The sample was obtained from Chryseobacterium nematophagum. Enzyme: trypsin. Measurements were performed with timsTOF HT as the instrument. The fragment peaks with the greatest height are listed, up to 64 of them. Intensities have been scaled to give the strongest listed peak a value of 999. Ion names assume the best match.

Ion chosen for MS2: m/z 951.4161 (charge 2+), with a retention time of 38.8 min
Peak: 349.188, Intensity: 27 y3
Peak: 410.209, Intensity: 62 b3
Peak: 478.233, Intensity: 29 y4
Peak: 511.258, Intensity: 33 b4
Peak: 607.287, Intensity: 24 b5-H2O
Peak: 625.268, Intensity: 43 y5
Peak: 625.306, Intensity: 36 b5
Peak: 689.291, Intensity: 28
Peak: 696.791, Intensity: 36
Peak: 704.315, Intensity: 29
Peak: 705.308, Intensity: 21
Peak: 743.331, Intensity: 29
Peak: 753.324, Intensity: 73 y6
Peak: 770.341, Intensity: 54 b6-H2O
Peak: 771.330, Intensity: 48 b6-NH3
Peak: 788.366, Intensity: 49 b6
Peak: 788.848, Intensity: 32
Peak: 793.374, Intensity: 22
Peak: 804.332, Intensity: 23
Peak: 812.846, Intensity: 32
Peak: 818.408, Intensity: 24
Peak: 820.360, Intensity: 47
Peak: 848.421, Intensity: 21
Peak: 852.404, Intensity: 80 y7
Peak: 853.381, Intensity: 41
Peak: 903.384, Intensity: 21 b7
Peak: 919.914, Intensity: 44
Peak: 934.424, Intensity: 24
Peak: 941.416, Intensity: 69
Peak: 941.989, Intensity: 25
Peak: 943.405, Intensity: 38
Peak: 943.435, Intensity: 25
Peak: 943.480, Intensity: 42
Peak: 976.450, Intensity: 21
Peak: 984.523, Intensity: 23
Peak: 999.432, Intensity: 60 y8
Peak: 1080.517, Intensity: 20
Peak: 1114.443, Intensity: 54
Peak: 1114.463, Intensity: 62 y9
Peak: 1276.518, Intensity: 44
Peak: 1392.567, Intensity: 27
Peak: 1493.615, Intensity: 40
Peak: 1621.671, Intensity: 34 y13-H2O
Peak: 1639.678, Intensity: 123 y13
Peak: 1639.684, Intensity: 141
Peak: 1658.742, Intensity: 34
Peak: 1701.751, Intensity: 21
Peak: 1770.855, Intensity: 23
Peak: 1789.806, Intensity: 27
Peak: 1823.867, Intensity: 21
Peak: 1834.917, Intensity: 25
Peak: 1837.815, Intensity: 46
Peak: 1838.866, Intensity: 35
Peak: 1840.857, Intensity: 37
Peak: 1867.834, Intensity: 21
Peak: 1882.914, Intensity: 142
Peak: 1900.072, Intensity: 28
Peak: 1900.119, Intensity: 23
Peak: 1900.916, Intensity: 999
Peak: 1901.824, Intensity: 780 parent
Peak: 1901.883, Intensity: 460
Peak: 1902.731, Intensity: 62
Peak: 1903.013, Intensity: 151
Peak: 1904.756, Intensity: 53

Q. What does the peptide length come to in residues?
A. Number of residues: 15.

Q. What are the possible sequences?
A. VYFTNYDM[Oxidation]VQM[Oxidation]EMAK (98%)

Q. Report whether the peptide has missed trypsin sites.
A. There are none.

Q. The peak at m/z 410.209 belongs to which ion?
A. The peak at m/z 410.209 belongs to b3, i.e. the first 3 residues (VYF), charge 1+.

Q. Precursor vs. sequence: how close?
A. Theoretical m/z = 951.4095, thus error = +6.9 ppm.